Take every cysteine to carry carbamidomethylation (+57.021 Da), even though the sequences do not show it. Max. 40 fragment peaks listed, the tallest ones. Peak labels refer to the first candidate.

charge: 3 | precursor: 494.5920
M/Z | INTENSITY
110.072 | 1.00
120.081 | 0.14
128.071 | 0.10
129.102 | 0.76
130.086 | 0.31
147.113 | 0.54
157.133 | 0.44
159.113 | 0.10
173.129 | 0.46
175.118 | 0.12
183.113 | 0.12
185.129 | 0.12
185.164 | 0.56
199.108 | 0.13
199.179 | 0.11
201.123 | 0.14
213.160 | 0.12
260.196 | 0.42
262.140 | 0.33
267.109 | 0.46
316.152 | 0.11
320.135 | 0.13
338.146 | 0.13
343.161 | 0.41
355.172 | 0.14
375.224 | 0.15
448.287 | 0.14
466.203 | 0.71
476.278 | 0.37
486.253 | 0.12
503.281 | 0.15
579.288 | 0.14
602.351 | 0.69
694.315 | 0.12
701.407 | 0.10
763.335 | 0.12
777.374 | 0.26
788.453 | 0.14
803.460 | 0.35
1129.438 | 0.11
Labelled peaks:
110.07,H immonium
129.10,y1-H2O+
130.09,y1-NH3+
147.11,y1+
260.20,y2+
267.11,b2+
316.15,internal-LDS
320.14,b3-H2O+
338.15,b3+
343.16,internal-VQD
375.22,y3+
466.20,b4+
486.25,y4-NH3+
503.28,y4+
579.29,b5+
602.35,y5+
694.32,b6+
763.34,b7-H2O+
788.45,y7+
What it could be:
1. HEAQLDSVVQDLK [0.99]
PTMs: none; Formula: C63H104N18O23; Mass error: +1.3 ppm; Backbone bonds with an ion: 10 of 12; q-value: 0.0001; Protein match: Receptor expression-enhancing protein (REEP5, H0YRZ7); Location: 148-160; Precursor neutral mass: 1480.754 Da; Order not fixed by the main ion series: H1-E2, S7-V8

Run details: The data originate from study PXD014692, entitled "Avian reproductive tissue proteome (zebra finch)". Organism(s): Taeniopygia guttata. Experimental condition: run type: fraction series; extract: RIPA buffer protein extract, SDS-PAGE in-gel tryptic digest. Enzyme: trypsin. Peptides were fragmented with HCD and the spectra were recorded on Q Exactive.